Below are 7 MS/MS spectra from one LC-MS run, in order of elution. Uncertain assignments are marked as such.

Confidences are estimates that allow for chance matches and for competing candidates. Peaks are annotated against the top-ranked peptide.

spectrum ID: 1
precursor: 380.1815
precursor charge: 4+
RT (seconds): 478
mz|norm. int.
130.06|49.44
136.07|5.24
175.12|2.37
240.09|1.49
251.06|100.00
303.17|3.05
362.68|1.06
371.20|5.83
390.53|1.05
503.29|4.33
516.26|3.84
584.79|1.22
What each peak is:
- 175.12: y1 +R
- 303.17: y2 +Q
- 516.26: y9 2+
- 584.79: y10 2+ +H
- 136.07: Y immonium
Suggested sequence: YDAHSGGEREIQR
Chance of being right: 90%

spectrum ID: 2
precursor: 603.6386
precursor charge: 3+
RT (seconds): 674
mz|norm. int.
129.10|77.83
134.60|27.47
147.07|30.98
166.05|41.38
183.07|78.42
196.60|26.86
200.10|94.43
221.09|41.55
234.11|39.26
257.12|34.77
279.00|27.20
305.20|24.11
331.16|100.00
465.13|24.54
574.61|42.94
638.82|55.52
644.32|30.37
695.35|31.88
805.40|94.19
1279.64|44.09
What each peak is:
- 147.07: y1 +Q
- 234.11: y2 +S
- 331.16: y3 +P
- 638.82: y11 2+
- 695.35: y12 2+ +L
- 805.40: y14 2+ +GY
- 200.10: b2 +AQ
- 257.12: b3 +G
- 183.07: b2-NH3
- 221.09: GY internal
Suggested sequence: AQGYLSSKKEEEKPSQ
Chance of being right: 90%

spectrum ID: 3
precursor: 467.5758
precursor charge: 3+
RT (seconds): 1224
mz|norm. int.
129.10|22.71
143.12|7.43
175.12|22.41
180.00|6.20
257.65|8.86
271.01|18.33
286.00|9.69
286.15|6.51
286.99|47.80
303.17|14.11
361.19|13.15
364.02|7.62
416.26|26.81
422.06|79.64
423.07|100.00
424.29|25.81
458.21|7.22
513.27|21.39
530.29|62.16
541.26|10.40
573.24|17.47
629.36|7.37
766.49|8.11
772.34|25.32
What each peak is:
- 175.12: y1 +R
- 303.17: y2 +Q
- 416.26: y3 +L
- 530.29: y4 +N
- 629.36: y5 +V
- 772.34: b7
- 286.15: y2-NH3
- 513.27: y4-NH3
Suggested sequence: AQKDVDDVNLQR
Chance of being right: 90%

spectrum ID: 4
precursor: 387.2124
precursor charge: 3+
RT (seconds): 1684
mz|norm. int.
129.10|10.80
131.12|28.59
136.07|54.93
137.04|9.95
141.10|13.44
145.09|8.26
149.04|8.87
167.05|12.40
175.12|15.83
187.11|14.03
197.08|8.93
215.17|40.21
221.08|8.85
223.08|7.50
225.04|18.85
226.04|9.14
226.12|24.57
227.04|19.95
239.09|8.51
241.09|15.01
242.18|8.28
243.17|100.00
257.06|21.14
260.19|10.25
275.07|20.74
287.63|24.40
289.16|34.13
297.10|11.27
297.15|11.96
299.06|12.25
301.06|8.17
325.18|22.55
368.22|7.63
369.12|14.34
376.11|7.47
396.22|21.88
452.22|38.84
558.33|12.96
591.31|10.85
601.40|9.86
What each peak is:
- 175.12: y1 +R
- 289.16: y3 +GG
- 452.22: y4 +Y
- 591.31: b6-H2O
- 136.07: Y immonium
Suggested sequence: LGHTLSVYGGR
Chance of being right: 90%

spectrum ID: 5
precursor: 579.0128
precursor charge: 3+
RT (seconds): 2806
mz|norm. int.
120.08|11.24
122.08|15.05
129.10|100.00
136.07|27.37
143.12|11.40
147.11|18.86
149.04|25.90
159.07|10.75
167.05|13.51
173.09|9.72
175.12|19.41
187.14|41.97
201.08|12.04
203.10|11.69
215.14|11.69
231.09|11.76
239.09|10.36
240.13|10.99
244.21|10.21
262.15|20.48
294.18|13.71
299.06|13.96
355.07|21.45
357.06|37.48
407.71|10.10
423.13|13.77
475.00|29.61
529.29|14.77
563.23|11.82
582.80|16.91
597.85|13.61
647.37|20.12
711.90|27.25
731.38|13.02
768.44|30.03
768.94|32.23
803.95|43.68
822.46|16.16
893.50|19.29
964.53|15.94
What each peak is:
- 175.12: y1 +R
- 711.90: y13 2+
- 768.44: y14 2+ +I
- 647.37: b12 2+
- 768.94: y14 2+ isotope
Suggested sequence: KAIEVAETVRPVPGLR
Chance of being right: 90%

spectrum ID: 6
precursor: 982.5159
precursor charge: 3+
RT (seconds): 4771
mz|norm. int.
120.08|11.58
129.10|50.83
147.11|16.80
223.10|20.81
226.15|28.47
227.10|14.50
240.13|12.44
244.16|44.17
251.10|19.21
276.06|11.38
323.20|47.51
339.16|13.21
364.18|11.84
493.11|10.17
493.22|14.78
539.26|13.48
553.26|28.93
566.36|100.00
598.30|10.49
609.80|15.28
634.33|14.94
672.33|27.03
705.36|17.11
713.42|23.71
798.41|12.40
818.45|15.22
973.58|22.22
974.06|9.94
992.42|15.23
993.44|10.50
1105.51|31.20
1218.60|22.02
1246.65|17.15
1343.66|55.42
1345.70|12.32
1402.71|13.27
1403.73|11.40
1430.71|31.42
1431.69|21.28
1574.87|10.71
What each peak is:
- 147.11: y1 +K
- 634.33: y6
- 705.36: y7 +A
- 818.45: y8 +L
- 1343.66: y13
- 672.33: y13 2+
- 1430.71: y14 +S
- 251.10: b2 +SY
- 364.18: b3 +I
- 493.22: b4 +E
- 992.42: b8
- 1105.51: b9 +I
- 553.26: b9 2+
- 1218.60: b10 +I
- 609.80: b10 2+
- 1402.71: b12 +LA
- 129.10: y1-H2O
- 223.10: a2
- 598.30: PNC[+57.0215]II internal
Suggested sequence: SYIEKPNC[+57.0215]IILAISPANQDLATSDAIK
Chance of being right: 90%

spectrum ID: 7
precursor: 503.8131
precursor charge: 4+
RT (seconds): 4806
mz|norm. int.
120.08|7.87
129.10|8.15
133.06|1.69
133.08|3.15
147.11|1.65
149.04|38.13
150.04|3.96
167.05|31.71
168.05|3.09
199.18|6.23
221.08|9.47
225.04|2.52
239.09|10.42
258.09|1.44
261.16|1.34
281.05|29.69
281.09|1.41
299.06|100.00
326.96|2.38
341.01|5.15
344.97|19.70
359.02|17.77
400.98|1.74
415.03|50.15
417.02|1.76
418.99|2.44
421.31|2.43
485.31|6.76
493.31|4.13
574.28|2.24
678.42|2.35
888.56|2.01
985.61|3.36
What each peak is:
- 147.11: y1 +K
- 678.42: y6
- 888.56: y8 +PL
- 985.61: y9 +P
- 493.31: y9 2+
- 129.10: y1-H2O
- 199.18: a2
- 120.08: F immonium
Suggested sequence: LLPSEFLVKPPLPHVVVK
Chance of being right: 60%
Lower-ranked matches: anything else (confidence 40%)

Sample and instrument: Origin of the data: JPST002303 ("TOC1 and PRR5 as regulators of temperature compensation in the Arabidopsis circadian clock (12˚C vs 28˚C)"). This one is from Arabidopsis thaliana. Proteolysis was carried out with trypsin. Instrument: Orbitrap Exploris 480; fragmentation: HCD.